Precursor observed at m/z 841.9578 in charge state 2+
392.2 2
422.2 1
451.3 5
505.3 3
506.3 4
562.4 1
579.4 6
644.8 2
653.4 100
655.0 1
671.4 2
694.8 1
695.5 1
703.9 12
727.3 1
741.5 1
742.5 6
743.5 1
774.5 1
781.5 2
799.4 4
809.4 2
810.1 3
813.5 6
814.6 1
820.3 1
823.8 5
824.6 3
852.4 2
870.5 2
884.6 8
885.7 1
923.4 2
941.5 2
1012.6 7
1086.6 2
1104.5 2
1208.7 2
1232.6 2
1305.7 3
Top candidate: EFTPPVQAAYQK(+304.21)
Reliability: confident
Modified residues: a TMTpro tag on K12
Formula: C72[13C]7H120N16[15N]2O22
Calculated monoisotopic mass: 1681.9000 Da
Error: +0.6 ppm
Matched intensity: 83%
Bond coverage: 8 of 11
From protein: Hemoglobin subunit beta (HBB, P68871)
Residues: 122-133
Species: Homo sapiens
Observed mass: 1681.901 Da
Residues whose order the peaks leave open: E1-F2, P4-V6
Fragment ions: 451.3: y1+; 579.4: y2+; 653.4: y9++; 703.9: y10++; 742.5: y3+; 743.5: y3+ iso1; 781.5: b7-H2O+; 799.4: b7+; 813.5: y4+; 814.6: y4+ iso1; 852.4: b8-H2O+; 870.5: b8+; 884.6: y5+; 885.7: y5+ iso1; 923.4: b9-H2O+; 941.5: b9+; 1012.6: y6+; 1086.6: b10-H2O+; 1104.5: b10+; 1232.6: b11+; 1305.7: y9+

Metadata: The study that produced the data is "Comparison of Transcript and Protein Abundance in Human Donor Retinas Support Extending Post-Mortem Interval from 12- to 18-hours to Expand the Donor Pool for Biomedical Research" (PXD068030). Species: Homo sapiens. Conditions of this sample: material: retina (macular punch inferior to fovea); mixed in multiplex: post-mortem interval 12 h and 18 h, 7 donors; fraction: high pH fraction 21% acetonitrile. The proteins were cleaved with trypsin. MS instrument: Orbitrap Eclipse | fragmentation: CID. Fragments were measured at unit resolution, so match them within 0.5 m/z.